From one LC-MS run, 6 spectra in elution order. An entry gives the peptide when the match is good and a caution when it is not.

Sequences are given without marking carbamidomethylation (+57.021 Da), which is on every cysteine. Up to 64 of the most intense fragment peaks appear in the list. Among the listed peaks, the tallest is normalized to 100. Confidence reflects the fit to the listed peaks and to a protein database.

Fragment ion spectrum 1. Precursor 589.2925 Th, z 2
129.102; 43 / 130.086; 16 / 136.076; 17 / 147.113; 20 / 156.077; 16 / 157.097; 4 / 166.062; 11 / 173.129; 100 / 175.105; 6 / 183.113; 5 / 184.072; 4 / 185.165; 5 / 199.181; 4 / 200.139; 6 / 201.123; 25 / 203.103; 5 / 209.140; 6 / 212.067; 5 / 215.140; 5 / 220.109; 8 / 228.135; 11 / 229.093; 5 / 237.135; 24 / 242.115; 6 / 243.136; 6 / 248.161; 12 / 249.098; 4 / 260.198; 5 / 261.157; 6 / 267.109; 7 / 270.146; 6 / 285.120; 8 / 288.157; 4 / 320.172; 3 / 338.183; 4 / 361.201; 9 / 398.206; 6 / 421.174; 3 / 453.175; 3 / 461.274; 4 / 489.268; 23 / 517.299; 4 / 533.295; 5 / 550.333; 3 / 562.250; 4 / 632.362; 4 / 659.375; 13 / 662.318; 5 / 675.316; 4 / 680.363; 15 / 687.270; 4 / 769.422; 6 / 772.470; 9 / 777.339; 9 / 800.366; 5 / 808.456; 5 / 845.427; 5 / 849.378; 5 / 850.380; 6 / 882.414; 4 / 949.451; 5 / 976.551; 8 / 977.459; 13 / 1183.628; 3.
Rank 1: SISLDTYIEH (confident, 99%)
What each peak is:
136.076	Y immonium
156.077	y1
173.129	a2
183.113	b2-H2O
201.123	b2
267.109	y2-H2O
270.146	b3-H2O
285.120	y2
288.157	b3
398.206	y3
662.318	y5
777.339	y6
977.459	y8

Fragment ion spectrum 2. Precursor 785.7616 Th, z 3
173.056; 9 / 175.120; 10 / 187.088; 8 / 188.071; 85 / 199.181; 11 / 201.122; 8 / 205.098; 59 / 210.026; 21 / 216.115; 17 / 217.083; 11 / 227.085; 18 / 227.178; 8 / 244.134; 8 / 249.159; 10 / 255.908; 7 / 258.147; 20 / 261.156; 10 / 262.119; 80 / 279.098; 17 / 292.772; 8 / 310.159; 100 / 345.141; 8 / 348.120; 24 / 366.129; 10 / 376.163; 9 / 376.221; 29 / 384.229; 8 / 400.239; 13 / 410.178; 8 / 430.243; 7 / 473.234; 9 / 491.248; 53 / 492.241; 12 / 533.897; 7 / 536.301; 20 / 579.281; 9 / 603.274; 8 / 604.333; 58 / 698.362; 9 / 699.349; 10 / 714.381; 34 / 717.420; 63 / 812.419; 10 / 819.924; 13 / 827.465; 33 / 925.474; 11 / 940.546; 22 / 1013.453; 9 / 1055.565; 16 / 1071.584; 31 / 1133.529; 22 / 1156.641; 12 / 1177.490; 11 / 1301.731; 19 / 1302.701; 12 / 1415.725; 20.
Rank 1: IKDTQQIIDTQK(bio)IIDTQK (probable, 90%)
What each peak is:
258.147	y2-NH3
345.141	internal DTQ
376.221	y3
473.234	y4-H2O
491.248	y4
536.301	y7++
604.333	y5
699.349	y10-H2O++
714.381	b6
717.420	y6
819.924	b12++
827.465	b7
940.546	b8
1055.565	b9
1071.584	y7
1156.641	b10
1415.725	y10

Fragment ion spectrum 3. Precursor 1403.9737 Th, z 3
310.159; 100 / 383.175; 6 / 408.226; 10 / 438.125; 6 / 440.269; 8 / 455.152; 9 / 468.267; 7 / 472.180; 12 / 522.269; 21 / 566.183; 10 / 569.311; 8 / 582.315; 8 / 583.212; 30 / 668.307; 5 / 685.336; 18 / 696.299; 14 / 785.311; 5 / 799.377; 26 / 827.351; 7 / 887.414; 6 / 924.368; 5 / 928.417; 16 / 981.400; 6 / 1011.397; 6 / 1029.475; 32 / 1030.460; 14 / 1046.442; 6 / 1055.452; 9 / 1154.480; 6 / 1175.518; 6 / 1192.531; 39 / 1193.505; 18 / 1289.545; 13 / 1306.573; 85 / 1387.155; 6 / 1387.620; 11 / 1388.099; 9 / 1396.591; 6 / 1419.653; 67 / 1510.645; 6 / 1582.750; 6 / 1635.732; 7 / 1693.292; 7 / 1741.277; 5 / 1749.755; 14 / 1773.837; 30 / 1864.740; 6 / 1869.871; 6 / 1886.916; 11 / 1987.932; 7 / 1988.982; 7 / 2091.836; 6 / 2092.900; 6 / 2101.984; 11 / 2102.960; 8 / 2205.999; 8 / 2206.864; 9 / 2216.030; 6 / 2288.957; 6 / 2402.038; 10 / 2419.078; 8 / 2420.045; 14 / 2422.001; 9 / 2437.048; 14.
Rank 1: QDNNQLNNSMENHNINDLNTLK(bio)INYTENYNFNK (possible, 40%)
What each peak is:
408.226	y3
440.269	internal LK(bio)-CO
455.152	b4-NH3
468.267	internal LK(bio)
472.180	b4
522.269	y4
569.311	internal TLK(bio)
583.212	b5-NH3
668.307	y5-NH3
685.336	y5
696.299	b6-NH3
799.377	y6
827.351	b7
887.414	y12++
924.368	b8-NH3
928.417	y7
1029.475	y8
1046.442	b18-NH3++
1175.518	y9-NH3
1192.531	y9
1289.545	y10-NH3
1306.573	y10
1387.620	b22-NH3++
1419.653	y11
1582.750	y24-H2O++
1749.755	b15-NH3
1773.837	y12
1869.871	y29++
1886.916	y13
1987.932	y14
2101.984	y15
2419.078	b21-H2O
2420.045	b21-NH3
2437.048	b21

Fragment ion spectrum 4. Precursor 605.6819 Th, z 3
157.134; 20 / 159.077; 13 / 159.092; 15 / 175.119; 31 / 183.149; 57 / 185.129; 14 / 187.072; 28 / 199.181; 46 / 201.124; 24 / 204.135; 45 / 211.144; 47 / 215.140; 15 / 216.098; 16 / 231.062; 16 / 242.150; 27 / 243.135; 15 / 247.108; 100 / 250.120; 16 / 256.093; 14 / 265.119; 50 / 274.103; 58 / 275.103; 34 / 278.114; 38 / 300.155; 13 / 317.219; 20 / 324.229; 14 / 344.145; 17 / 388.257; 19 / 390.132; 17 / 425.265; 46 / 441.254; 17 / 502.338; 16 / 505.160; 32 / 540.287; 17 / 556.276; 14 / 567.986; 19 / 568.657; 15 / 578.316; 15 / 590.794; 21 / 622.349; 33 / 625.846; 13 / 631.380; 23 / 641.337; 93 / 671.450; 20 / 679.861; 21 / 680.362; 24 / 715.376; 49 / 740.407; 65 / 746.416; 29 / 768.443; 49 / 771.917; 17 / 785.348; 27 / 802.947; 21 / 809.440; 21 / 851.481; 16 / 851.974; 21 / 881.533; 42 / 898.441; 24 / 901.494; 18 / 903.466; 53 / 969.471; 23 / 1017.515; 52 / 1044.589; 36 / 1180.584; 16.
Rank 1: IPLLEGYKDN(deam)GIIAIGK (probable, 95%)
What each peak is:
183.149	a2
204.135	y2
211.144	b2
317.219	y3
324.229	b3
388.257	y4
567.986	y16+++
671.450	y7
746.416	y14++
768.443	b7-H2O
802.947	y15++
851.481	y16++
901.494	y9

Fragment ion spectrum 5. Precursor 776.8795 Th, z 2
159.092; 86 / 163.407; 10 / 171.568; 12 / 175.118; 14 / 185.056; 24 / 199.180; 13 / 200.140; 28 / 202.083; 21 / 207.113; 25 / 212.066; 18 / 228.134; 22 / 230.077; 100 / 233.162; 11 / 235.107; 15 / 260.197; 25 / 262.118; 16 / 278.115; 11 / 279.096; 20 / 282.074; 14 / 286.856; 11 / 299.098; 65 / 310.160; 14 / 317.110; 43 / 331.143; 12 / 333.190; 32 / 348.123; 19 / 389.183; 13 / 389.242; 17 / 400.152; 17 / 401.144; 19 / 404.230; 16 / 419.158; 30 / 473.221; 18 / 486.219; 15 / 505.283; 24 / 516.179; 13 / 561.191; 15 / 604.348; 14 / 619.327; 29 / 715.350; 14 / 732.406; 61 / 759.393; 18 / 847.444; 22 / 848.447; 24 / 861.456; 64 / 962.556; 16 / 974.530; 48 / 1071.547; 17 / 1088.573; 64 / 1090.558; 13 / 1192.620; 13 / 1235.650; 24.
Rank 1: DNSFNLELNNMIK as its M+1 isotope (confident, 99%)
What each peak is:
200.140	internal NL-CO
202.083	a2
207.113	internal SF-CO
212.066	b2-H2O
228.134	internal NL
230.077	b2
235.107	internal SF
260.197	y2
262.118	internal FN
299.098	b3-H2O
317.110	b3
473.221	internal LNNM
505.283	y4
561.191	b5-NH3
619.327	y5
732.406	y6
861.456	y7
974.530	y8
1071.547	y9-NH3
1088.573	y9
1235.650	y10

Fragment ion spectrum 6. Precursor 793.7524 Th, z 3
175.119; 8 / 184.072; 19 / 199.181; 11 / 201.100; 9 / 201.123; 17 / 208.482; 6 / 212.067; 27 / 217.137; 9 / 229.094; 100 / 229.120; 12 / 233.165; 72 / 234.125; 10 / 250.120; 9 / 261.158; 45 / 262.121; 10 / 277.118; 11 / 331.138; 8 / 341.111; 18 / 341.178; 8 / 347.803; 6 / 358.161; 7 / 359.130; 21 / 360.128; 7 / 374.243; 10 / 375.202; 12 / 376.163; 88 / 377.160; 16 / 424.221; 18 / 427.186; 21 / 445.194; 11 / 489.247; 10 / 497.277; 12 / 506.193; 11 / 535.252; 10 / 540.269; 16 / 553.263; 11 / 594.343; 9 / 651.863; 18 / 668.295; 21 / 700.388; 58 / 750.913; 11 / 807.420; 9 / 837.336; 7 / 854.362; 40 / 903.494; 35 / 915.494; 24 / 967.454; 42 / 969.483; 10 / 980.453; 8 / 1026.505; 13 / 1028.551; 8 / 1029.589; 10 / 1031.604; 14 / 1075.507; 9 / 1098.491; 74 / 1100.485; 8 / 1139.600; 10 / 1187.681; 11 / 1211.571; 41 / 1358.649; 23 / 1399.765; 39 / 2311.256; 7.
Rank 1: LFEDNFLTPN(deam)GVKPTMSLINK (probable, 90%)
What each peak is:
233.165	a2
261.158	b2
374.243	y3
375.202	internal NFL
497.277	internal PN(deam)GVK
506.193	internal FEDN
594.343	y11++
651.863	y12++
700.388	y13++
750.913	y14++
903.494	y8
980.453	b8
1031.604	y9
1187.681	y11
1399.765	y13

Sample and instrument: Experimental condition: organism: Plasmodium falciparum; strain: NF54; extract: streptavidin pull-down of biotinylated proteins; method: nanoLC-MS/MS Orbitrap Exploris 480 DDA positive mode. Peptides were generated by digestion with trypsin. The experiment used HCD for fragmentation.